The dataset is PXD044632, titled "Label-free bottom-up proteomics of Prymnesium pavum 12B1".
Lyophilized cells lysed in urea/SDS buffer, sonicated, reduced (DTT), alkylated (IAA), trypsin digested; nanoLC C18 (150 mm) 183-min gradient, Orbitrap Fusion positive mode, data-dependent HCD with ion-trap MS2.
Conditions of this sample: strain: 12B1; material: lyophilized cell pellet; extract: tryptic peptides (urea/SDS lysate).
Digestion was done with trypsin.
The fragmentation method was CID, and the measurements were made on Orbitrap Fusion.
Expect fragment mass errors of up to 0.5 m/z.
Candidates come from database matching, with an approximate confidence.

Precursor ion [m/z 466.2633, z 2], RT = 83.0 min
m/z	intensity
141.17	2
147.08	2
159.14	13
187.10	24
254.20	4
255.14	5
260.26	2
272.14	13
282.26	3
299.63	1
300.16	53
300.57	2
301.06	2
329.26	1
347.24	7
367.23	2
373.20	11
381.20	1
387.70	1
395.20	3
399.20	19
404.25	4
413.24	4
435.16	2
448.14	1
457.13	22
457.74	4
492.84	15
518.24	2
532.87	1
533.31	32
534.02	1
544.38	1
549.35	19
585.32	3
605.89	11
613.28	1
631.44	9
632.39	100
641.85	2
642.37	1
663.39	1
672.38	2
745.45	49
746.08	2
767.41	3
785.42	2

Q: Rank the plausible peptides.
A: DAIVWSIK
Confidence in the match: secure
Could also be: none

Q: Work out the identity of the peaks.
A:
- 159.14: immonium W
- 187.10: b2
- 272.14: a3
- 282.26: b3-H2O
- 300.16: b3
- 347.24: y3
- 373.20: y6 2+
- 399.20: b4
- 457.13: precursor-H2O 2+
- 533.31: y4
- 585.32: b5
- 632.39: y5
- 745.45: y6
- 767.41: b7-H2O

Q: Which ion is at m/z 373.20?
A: m/z 373.20 = y6 2+; the last 6 residues (IVWSIK), charge 2+.

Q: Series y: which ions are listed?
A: y3, y4, y5 and y6.

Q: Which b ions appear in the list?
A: b2, b3, b4 and b5.